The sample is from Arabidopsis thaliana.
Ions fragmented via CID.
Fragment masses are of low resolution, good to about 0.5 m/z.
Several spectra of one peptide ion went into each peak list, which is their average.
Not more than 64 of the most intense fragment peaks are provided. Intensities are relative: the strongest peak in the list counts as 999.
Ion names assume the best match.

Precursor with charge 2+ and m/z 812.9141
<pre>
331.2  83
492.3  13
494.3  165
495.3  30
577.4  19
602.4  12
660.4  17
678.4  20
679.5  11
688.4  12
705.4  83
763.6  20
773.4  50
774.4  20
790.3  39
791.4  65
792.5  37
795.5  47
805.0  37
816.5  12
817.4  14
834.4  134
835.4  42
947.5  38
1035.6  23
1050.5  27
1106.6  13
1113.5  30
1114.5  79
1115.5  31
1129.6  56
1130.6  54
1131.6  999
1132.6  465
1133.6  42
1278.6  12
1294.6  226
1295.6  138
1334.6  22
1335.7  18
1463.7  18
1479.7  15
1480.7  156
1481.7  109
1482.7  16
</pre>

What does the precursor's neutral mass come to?
1623.814 Da = 2 × (m/z − 1.00728).

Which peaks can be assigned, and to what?
705.4 y5, 834.4 y6 +E, 947.5 y7 +I, 1131.6 y9 +PS, 1294.6 y10 +Y, 331.2 b1 +[iTRAQ4plex]-W, 494.3 b2 +Y, 678.4 b4 +PS, 791.4 b5 +I, 1106.6 b8 +EEG, 1334.6 b10 +NN, 688.4 y5-NH3, 817.4 y6-NH3, 1113.5 y9-H2O, 1114.5 y9-NH3, 773.4 b5-H2O, 495.3 b2 isotope, 679.5 b4 isotope, 792.5 b5 isotope, 835.4 y6 isotope, 1115.5 y9-NH3 isotope, 1132.6 y9 isotope, 1295.6 y10 isotope, 1335.7 b10 isotope

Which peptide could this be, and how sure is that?
[iTRAQ4plex]-WYPSIEEGNNK[iTRAQ4plex], very strong, 99%

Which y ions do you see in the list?
y5, y6, y7, y9 and y10.

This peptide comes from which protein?
UPF0603 protein At1g54780, chloroplastic (At1g54780, Q9ZVL6), residues 155 to 165.

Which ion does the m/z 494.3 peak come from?
The signal at m/z 494.3 is annotated b2: the first 2 residues (WY), charge 1+.

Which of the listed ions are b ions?
b1, b2, b4, b5, b8 and b10.